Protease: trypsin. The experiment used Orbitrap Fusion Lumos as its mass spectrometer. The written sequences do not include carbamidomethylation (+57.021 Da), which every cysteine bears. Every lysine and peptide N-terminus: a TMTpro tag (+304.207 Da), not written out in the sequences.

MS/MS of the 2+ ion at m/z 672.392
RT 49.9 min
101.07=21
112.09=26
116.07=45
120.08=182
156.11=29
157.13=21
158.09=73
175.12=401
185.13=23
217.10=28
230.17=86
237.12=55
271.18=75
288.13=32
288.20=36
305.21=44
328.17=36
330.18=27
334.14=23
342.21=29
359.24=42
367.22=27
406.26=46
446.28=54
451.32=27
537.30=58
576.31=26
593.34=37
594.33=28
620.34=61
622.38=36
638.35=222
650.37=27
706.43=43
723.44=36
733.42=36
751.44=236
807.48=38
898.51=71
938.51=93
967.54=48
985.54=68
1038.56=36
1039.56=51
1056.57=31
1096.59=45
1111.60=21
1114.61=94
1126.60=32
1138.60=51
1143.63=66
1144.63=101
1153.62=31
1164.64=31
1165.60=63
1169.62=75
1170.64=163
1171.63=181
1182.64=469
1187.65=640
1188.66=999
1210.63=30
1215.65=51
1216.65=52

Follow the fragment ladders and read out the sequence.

Precursor m/z 672.392, charge 2+, neutral mass 1342.769 Da.

y series, C-terminal end first, starting from the mass of water plus a proton (19.018):
y1 175.12: +156.10 = R
y2 288.20: +113.08 = L/I
y3 359.24: +71.04 = A
y4 446.28: +87.04 = S
y5 593.34: +147.06 = F
y6 706.43: +113.09 = L/I
y7 807.48: +101.05 = T
y8 938.51: +131.03 = M
Spacing between the final y ion and MH+: 405.27 = T with the terminal +304.21

From a start of one proton (1.007), the b ions read from the N-terminal end:
b1 406.26: +405.25 = T with the terminal +304.21
b2 537.30: +131.04 = M
b3 638.35: +101.05 = T
b4 751.44: +113.09 = L/I
b5 898.51: +147.07 = F
b6 985.54: +87.03 = S
b7 1056.57: +71.03 = A
Last b -> MH+ - H2O (whole peptide): 269.20 = a mass that would fit L/I + R

Calculated mass 1342.760 Da; matched peptide TMTLFSALR. The mass differences alone cannot distinguish L from I.

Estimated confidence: high
Matched peaks: R-NH3 immonium at 112.09 | F immonium at 120.08 | y1-NH3+ at 158.09 | y1+ at 175.12 | y2-NH3+ at 271.18 | y2+ at 288.20 | cleaved tag at 305.21 | y3-NH3+ at 342.21 | y3+ at 359.24 | b1+ at 406.26 | y4+ at 446.28 | b2+ at 537.30 | y5-NH3+ at 576.31 | y5+ at 593.34 | b3-H2O+ at 620.34 | b3+ at 638.35 | y6+ at 706.43 | a4+ at 723.44 | b4-H2O+ at 733.42 | b4+ at 751.44 | y7+ at 807.48 | b5+ at 898.51 | y8+ at 938.51 | b6+ at 985.54 | b7-H2O+ at 1038.56 | b7+ at 1056.57